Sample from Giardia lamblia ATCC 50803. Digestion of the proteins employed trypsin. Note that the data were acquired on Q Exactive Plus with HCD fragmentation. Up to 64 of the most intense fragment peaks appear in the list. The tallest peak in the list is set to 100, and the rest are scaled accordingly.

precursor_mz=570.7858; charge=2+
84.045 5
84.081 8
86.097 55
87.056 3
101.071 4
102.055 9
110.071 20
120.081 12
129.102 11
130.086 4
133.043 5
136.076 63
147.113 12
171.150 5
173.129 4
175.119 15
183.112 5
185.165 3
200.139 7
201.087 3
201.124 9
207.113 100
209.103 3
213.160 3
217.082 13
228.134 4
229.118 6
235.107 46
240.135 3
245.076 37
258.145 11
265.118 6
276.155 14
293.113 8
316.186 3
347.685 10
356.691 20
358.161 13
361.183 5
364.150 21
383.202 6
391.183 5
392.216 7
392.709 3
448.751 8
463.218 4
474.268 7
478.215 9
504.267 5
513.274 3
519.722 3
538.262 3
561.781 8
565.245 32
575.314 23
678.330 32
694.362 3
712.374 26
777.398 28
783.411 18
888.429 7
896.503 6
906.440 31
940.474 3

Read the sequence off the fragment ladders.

The uncharged mass of the precursor at m/z 570.7858 (2+) is 1139.557 Da.

The y ions, taken from the C-terminus, build up from water plus a proton (19.018):
y1 175.119: +156.101 = R
y? 361.183: +186.064 = possibly W, or A + D, or E + G
y? 474.268: +113.085 = L/I
y? 575.314: +101.046 = T
y? 712.374: +137.060 = H
y? 783.411: +71.037 = A
y? 896.503: +113.092 = L/I
What remains between the final y ion and the whole peptide (MH+)? 244.06 = possibly D + E

b series, N-terminal residue first, counted from a proton (1.007):
b2 245.076: +244.069 = possibly D + E, or M(+15.99) + P
b3 358.161: +113.085 = L/I

Together the steps give <gap 244.069>LAHTL<gap 186.064>R, with each open stretch written as its mass. Read L as L or I.

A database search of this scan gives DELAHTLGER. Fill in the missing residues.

- DE: calculated 244.070, observed 244.069
- GE: calculated 186.064, observed 186.064
Total: 1139.557 Da calculated, 1139.557 Da from the precursor.

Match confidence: 0.99
Explained peaks: 175.119 is y1 | 361.183 is y3 | 474.268 is y4 | 575.314 is y5 | 712.374 is y6 | 356.691 is y6^2+ | 783.411 is y7 | 896.503 is y8 | 448.751 is y8^2+ | 513.274 is y9^2+ | 245.076 is b2 | 358.161 is b3 | 694.362 is y6-18 | 347.685 is y6-18^2+ | 383.202 is y7-18^2+ | 504.267 is y9-18^2+ | 217.082 is a2 | 561.781 is p-18^2+ | 84.045 is Imm-E-18 | 86.097 is Imm-L/I | 102.055 is Imm-E | 110.071 is Imm-H